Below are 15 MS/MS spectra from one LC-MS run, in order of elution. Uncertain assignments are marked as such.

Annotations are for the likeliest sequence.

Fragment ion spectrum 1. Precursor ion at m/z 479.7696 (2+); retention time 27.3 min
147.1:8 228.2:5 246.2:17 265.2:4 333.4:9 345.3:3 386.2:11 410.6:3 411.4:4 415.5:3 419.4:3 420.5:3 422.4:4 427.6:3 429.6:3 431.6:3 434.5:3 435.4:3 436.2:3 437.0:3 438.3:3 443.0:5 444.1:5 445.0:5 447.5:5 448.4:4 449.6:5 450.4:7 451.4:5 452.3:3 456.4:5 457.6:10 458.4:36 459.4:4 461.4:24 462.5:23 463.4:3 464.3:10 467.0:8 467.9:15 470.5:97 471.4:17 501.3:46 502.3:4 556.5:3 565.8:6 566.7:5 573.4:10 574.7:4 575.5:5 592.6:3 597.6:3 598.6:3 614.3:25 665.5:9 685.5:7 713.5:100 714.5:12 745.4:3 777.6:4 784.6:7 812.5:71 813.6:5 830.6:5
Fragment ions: y1 +K at 147.1, y2 +V at 246.2, y3 +V at 345.3, y4 +L at 458.4, y5 +D at 573.4, y7 +GD at 745.4, b3 +[+57.0215]-RGD at 386.2, b4 +D at 501.3, b5 +L at 614.3, b6 +V at 713.5, b7 +V at 812.5, precursor-18^2+ at 470.5, y4 iso1 at 459.4, b4 iso1 at 502.3, b6 iso1 at 714.5, b7 iso1 at 813.6
Best hit: [+57.0215]-RGDDLVVK (confidence 0.65) / RGD[+57.0215]DLVVK (confidence 0.10) / none of these (confidence 0.25)

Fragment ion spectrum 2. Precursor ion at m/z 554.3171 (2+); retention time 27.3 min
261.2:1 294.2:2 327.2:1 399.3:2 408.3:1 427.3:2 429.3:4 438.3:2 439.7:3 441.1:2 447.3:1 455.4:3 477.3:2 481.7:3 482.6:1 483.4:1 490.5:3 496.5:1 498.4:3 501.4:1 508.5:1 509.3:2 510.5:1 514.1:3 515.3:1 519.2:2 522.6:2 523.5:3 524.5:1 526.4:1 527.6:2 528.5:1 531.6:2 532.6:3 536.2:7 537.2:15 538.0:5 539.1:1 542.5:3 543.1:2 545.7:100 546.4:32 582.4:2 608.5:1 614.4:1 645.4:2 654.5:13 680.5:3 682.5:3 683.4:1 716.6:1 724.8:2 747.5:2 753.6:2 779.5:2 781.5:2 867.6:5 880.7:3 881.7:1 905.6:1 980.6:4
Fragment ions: y6 at 682.5, y8 +VV at 880.7, y9^2+ +V at 490.5, precursor-18^2+ at 545.7, y6 iso1 at 683.4, y8 iso1 at 881.7
Best hit: QVVVH[+57.0215]INGGK (confidence 0.40) / QVVVHINGGK[+57.0215] (confidence 0.05) / none of these (confidence 0.55)

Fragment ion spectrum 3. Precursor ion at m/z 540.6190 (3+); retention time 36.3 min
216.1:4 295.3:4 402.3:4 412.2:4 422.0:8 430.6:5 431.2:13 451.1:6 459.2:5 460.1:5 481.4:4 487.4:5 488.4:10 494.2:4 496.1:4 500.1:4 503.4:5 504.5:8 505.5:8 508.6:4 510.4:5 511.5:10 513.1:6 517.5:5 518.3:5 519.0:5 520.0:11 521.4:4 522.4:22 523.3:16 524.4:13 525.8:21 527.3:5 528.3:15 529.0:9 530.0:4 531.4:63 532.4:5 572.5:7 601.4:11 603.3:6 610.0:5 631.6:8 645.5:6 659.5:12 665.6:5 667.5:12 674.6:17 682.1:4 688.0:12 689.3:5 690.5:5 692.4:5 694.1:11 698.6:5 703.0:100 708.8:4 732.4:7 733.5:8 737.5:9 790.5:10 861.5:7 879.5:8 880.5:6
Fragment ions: y6 at 659.5, y7 +M at 790.5, y8^2+ +K[+57.0215] at 488.4, y10^2+ +QD at 610.0, y11^2+ +D at 667.5, y12^2+ +A at 703.0, b2 +SK at 216.1, b4 +AD at 402.3, b8^2+ at 481.4, b9^2+ +T at 531.4, b11^2+ +QA at 631.6, b12^2+ +L at 688.0, b13^2+ +V at 737.5, y12-18^2+ at 694.1
Best hit: SKADQDK[+57.0215]MTQALVK (confidence 0.60) / SKADQDKM[+57.0215]TQALVK (confidence 0.05) / SKADQD[+57.0215]KMTQALVK (confidence 0.05) / none of these (confidence 0.30)

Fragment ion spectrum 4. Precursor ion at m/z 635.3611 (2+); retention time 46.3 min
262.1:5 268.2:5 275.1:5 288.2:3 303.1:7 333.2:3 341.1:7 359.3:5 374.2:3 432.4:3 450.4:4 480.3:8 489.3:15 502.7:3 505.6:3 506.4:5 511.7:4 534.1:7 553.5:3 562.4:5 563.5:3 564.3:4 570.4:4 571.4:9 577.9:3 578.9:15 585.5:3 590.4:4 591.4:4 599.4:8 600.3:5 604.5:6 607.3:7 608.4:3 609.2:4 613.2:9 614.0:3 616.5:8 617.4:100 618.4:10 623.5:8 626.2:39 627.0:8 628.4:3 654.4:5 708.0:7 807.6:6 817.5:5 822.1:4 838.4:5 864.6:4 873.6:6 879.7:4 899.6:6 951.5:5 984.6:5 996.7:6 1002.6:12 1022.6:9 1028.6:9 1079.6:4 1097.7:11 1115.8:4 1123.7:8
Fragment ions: y6 at 616.5, y8 +TR at 873.6, y9 +E at 1002.6, b2 +[+26.0157]-IQ at 268.2, b5 +ETR at 654.4, b7 +PL at 864.6, b8 +S at 951.5, b9 +A at 1022.6, b10 +T at 1123.7, y6-17 at 599.4, y9-18 at 984.6, b4-18 at 480.3, precursor-18^2+ at 626.2
Best hit: [+26.0157]-IQETRPLSATK (confidence 0.30) / none of these (confidence 0.70)

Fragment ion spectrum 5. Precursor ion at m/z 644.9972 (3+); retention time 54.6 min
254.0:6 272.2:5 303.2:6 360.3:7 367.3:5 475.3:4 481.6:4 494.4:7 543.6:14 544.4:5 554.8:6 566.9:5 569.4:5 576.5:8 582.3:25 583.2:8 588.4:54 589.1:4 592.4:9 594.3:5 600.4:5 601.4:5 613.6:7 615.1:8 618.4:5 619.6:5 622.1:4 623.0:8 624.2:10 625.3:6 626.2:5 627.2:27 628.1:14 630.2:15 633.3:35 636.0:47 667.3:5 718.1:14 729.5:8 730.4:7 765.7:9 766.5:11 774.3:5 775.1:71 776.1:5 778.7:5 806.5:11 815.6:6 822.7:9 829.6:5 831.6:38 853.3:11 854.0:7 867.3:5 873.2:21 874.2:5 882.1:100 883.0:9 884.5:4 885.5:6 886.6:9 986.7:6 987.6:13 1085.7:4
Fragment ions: y2 +K[+57.0215]R at 360.3, y3 +D at 475.3, y4 +T at 576.5, y9^2+ at 624.2, y10^2+ +S at 667.3, y11^2+ +T at 718.1, y12^2+ +N at 775.1, y13^2+ +I at 831.6, y14^2+ +T at 882.1, y14^3+ at 588.4, b3 +GIT at 272.2, b6 +INT at 600.4, y14-18^2+ at 873.2, b4-18 at 367.3, b6-18 at 582.3, b8-18 at 806.5, b6-18 iso1 at 583.2
Best hit: GITINTSHIEYQTDK[+57.0215]R (confidence 0.40) / GITINTSHIEYQTD[+57.0215]KR (confidence 0.30) / none of these (confidence 0.30)

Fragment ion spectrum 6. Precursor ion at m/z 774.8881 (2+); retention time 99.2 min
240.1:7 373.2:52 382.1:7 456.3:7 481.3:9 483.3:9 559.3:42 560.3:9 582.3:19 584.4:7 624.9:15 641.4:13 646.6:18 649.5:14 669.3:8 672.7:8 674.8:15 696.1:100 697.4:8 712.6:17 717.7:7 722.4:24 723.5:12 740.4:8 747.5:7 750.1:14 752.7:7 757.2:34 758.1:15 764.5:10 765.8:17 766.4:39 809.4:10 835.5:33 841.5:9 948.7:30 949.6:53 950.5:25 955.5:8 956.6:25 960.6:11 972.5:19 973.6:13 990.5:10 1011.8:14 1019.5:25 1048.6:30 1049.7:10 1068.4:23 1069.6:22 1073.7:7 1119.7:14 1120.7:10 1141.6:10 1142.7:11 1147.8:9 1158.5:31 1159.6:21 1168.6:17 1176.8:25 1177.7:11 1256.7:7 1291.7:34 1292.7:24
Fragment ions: y4 at 559.3, y5 +Y at 722.4, y6 +L at 835.5, y7 +N at 949.6, y8 +V at 1048.6, y9 +A at 1119.7, y11 +N[+0.9840]G at 1291.7, y11^2+ at 646.6, y12^2+ +V at 696.1, b10 at 990.5, b3-18 at 240.1, b6-18 at 483.3, b7-18 at 582.3, b9-18 at 809.4, b10-18 at 972.5, b11-18 at 1158.5, b12-17 at 1256.7, y3 or b4 at 373.2, precursor-18^2+ at 765.8, y4 iso1 at 560.3, y5 iso1 at 723.5, y7 iso1 at 950.5, b10-18 iso1 at 973.6, y8 iso1 at 1049.7, y9 iso1 at 1120.7, y11 iso1 at 1292.7
Best hit: GTVN[+0.9840]GAVNLYWPEK (confidence 0.30) / GTVNGAVN[+0.9840]LYWPEK (confidence 0.10) / none of these (confidence 0.60)

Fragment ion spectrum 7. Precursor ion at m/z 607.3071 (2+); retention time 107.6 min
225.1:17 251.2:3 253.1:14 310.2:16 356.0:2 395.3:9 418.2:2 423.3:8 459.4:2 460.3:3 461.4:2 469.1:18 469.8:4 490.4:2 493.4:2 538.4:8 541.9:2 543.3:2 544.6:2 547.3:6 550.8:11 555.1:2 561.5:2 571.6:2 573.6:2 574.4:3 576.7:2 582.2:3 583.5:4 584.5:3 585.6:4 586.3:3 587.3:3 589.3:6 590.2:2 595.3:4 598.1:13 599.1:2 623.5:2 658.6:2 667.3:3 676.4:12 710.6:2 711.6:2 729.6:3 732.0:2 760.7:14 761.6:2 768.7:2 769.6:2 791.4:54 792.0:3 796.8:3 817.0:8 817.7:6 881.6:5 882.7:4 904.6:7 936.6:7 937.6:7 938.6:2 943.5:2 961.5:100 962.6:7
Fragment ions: y3 +NER at 418.2, y4 +E at 547.3, y5 +E at 676.4, y6 +D at 791.4, y8 +GI at 961.5, b2 +[+26.0157]-IL at 253.1, b3 +G at 310.2, b4 +I at 423.3, b5 +D at 538.4, y8-18 at 943.5, a2 at 225.1, a4 at 395.3, y8 iso1 at 962.6
Best hit: [+26.0157]-ILGIDEENER (confidence 0.70) / none of these (confidence 0.30)

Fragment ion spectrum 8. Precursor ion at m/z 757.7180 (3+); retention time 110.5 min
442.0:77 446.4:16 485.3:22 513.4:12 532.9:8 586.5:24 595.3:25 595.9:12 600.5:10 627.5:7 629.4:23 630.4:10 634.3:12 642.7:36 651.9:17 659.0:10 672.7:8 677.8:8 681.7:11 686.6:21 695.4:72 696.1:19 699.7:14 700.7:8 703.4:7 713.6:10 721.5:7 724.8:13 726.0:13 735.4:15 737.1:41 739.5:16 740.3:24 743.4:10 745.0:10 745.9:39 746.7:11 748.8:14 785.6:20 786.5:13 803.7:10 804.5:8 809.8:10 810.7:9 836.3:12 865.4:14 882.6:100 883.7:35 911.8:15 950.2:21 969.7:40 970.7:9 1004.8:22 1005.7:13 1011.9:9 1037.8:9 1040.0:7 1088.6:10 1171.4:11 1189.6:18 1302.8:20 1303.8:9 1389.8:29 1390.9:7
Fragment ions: no assignments
Best hit: no peptide assigned

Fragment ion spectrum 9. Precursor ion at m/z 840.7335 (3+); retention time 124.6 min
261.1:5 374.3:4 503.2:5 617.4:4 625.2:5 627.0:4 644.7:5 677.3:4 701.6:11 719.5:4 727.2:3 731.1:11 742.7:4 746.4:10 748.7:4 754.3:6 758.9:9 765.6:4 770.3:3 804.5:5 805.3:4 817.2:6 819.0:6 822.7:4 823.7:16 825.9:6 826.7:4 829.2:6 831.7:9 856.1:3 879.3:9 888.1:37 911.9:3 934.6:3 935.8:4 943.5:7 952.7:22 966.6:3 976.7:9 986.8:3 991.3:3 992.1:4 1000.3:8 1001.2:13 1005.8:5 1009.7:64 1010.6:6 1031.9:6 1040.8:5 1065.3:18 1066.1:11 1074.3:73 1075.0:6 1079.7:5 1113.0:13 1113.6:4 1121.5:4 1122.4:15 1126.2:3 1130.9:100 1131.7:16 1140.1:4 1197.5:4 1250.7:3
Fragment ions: y7 at 804.5, y9 +GD at 976.7, y13^2+ at 701.6, y14^2+ +D at 758.9, y15^2+ +E at 823.7, y16^2+ +E at 888.1, y17^2+ +E at 952.7, y19^2+ +EN at 1074.3, b2 +[+26.0157]-AY at 261.1, b3 +L at 374.3, b5 +EN at 617.4, b6 +E at 746.4, y19-18^2+ at 1065.3, y16-18^2+ or y16-17^2+ at 879.3, b18-18^2+ or y18-18^2+ at 1000.3, y18^2+ or b18^2+ at 1009.7, y20^2+ or b20^2+ at 1130.9
Best hit: [+26.0157]-AYLENEEEDNPTIGDMIGDKLK (confidence 0.85) / none of these (confidence 0.15)

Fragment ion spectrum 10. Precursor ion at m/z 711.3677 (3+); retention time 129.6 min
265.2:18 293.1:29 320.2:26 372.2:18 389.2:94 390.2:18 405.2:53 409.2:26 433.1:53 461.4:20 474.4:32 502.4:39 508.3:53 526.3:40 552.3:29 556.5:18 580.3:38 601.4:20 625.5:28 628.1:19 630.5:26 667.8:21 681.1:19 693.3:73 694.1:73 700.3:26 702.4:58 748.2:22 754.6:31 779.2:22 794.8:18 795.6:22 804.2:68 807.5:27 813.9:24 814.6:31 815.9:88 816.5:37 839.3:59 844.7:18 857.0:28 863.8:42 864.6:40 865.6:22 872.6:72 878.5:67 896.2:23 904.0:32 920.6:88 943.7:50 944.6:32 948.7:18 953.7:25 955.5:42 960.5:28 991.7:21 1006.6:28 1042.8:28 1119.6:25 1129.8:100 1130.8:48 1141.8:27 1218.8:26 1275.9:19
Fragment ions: y3 +NQK at 389.2, y4 +I at 502.4, y5 +V at 601.4, y7 +YN at 878.5, y8 +L at 991.7, y13^2+ at 754.6, y14^2+ +V at 804.2, y16^2+ +TV at 904.0, y17^2+ +I at 960.5, b5 at 526.3, b6 +V at 625.5, b9 +NDT at 955.5, b12^2+ +GEL at 628.1, b15^2+ +YNV at 815.9, b16^2+ +I at 872.6, y3-17 at 372.2, b4-18 at 409.2, b5-18 at 508.3, b13-18^2+ at 700.3, b17-18^2+ at 920.6, y3 iso1 at 390.2
Best hit: [+26.0157]-ADITVVNDTGELYNVINQK (confidence 0.85) / none of these (confidence 0.15)

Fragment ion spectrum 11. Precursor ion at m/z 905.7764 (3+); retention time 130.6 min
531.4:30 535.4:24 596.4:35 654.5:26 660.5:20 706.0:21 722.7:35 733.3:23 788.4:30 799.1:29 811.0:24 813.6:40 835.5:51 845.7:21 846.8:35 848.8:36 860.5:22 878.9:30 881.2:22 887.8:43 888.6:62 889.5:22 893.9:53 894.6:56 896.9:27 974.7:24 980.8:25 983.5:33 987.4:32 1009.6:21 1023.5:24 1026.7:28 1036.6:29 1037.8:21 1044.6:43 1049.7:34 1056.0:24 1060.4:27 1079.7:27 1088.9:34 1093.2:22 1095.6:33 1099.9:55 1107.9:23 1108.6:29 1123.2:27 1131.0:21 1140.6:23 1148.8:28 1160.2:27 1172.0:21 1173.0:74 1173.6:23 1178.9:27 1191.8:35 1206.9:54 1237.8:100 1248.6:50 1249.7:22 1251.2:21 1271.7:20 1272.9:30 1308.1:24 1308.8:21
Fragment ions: y4 at 531.4, y7 +SYL at 894.6, y8 +E at 1023.5, y10 +PA at 1191.8, y10^2+ at 596.4, y11 +G at 1248.6, y15^2+ at 811.0, y16^2+ +V at 860.5, b9 at 1095.6, b16^2+ at 846.8, b19^2+ +ESY at 1036.6, b20^2+ +L at 1093.2, b22^2+ +NI at 1206.9, y10-18 at 1173.6, y11 iso1 at 1249.7
Best hit: [+26.0157]-YKADESYLVGSDLGPAESYLNIER (confidence 0.35) / none of these (confidence 0.65)

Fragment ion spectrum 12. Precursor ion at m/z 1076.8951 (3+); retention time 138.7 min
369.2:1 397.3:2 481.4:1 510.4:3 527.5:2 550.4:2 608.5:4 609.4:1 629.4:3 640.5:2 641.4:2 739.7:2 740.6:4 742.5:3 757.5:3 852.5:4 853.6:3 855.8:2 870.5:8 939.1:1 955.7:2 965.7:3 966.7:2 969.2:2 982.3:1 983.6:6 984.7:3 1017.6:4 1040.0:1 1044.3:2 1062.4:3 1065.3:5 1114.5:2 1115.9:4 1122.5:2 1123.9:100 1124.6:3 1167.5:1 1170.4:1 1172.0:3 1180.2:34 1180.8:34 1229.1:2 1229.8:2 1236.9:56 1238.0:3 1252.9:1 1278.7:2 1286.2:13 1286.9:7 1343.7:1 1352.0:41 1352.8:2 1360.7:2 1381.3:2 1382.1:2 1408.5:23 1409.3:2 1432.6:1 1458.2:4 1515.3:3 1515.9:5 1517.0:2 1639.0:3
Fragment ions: y5 at 608.5, y17^2+ at 1017.6, y19^2+ +PD at 1123.9, y20^2+ +L at 1180.2, y21^2+ +L at 1236.9, y22^2+ +V at 1286.2, y23^2+ +M at 1352.0, y24^2+ +I at 1408.5, y26^2+ +DV at 1515.3, b7 at 757.5, b8 +L at 870.5, b9 +L at 983.6, b5-17 at 510.4, b6-17 at 641.4, b7-17 at 740.6, b9-18 at 965.7, y5 iso1 at 609.4, b9 iso1 at 984.7
Best hit: QADVIMVLLPDEIQGDVYK[+8.0142]NEIEPNLEK[+8.0142] (confidence 0.90)

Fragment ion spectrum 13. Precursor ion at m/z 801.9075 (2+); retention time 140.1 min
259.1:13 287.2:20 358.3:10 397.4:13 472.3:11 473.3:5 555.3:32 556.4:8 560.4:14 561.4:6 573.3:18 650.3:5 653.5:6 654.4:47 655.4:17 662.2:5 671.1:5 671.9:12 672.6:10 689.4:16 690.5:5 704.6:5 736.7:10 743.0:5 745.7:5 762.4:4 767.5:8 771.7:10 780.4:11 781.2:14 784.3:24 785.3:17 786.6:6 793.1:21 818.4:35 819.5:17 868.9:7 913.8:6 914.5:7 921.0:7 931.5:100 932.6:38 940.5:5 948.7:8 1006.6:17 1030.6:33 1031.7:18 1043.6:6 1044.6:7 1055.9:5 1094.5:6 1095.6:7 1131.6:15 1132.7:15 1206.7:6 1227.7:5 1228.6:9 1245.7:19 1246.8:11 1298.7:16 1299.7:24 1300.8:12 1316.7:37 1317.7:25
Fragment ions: y3 +SYK at 397.4, y4 +Y at 560.4, y5 +E at 689.4, y6 +E at 818.4, y7 +I at 931.5, y8 +V at 1030.6, y9 +T at 1131.6, y10 +N at 1245.7, y11 +A at 1316.7, b2 +[+26.0157]-LF at 287.2, b3 +A at 358.3, b4 +N at 472.3, b5 +T at 573.3, b6 +V at 672.6, b8 +IE at 914.5, b9 +E at 1043.6, b10 +Y at 1206.7, y10-18 at 1227.7, y10-17 at 1228.6, y11-18 at 1298.7, y11-17 at 1299.7, b5-18 at 555.3, b6-18 at 654.4, b7-18 at 767.5, a2 at 259.1, precursor-18^2+ at 793.1, y4 iso1 at 561.4, y5 iso1 at 690.5, y6 iso1 at 819.5, y7 iso1 at 932.6, y8 iso1 at 1031.7, y10 iso1 at 1246.8, y11-17 iso1 at 1300.8, y11 iso1 at 1317.7
Best hit: [+26.0157]-LFANTVIEEYSYK (confidence 0.70) / none of these (confidence 0.30)

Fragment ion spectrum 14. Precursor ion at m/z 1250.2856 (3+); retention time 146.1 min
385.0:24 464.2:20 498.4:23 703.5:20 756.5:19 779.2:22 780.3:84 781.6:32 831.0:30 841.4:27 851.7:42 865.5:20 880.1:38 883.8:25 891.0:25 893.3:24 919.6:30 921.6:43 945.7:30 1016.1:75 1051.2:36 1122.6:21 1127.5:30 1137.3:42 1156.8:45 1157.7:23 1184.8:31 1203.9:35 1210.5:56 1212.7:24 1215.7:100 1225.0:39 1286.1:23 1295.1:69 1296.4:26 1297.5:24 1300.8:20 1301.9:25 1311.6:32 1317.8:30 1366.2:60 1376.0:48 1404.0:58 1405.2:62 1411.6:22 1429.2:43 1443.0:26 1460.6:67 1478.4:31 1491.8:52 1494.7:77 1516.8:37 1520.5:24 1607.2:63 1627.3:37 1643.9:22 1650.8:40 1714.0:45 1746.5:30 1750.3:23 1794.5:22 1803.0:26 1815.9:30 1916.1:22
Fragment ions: y4 at 464.2, b6 at 703.5, b8 +EI at 945.7, b12 at 1443.0, b14 +NS at 1643.9, b16 +TA at 1815.9, b19^2+ +DAV at 1051.2, b25^2+ at 1429.2, y7 or b13^2+ at 779.2, y13 or b27-18^2+ at 1520.5
Best hit: FAQ[+0.9840]LLEEIKQQLNSTADAVQEQDQQLSNNFGLQ (confidence 0.30) / FAQLLEEIKQQLN[+0.9840]STADAVQEQDQQLSNNFGLQ (confidence 0.20) / FAQLLEEIKQQ[+0.9840]LNSTADAVQEQDQQLSNNFGLQ (confidence 0.10) / FAQLLEEIKQ[+0.9840]QLNSTADAVQEQDQQLSNNFGLQ (confidence 0.10) / none of these (confidence 0.30)

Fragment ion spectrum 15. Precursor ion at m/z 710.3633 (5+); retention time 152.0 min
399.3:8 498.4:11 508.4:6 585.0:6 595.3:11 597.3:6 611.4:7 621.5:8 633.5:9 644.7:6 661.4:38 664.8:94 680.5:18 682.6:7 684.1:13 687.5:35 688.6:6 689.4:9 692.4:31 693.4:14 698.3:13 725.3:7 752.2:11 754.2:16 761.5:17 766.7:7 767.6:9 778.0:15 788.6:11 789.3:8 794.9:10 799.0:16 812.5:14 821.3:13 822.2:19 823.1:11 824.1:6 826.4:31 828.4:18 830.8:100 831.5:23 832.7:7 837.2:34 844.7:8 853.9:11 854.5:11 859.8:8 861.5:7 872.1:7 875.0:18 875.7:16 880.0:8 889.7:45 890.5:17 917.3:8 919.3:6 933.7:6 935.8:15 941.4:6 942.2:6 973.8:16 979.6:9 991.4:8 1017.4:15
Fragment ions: y3 +HSR at 399.3, y4 +V at 498.4, y5 +L at 611.4, y6 +N at 725.3, y7 +S at 812.5, y11^2+ at 633.5, y17^3+ at 680.5, y21^3+ at 828.4, b6 at 692.4, b7 +E at 821.3, b21^3+ at 837.2, b26^3+ at 1017.4, b12^2+ or y12^2+ at 698.3, b6 iso1 at 693.4
Best hit: DLPNHDELMTQTLHQIEHELNLLSNLVHSR picked at isotope +1 (confidence 0.95)

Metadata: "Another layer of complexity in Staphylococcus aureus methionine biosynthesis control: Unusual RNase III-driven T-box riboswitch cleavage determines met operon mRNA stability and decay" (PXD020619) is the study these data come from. The sample was sourced from Staphylococcus aureus subsp. aureus str. Newman. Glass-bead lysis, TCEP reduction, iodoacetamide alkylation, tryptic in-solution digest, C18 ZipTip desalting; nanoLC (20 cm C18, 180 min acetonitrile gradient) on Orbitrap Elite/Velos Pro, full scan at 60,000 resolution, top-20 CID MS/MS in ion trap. Proteolysis was carried out with trypsin. The spectra were recorded with CID fragmentation. MS2 resolution: low (0.5 m/z tolerance).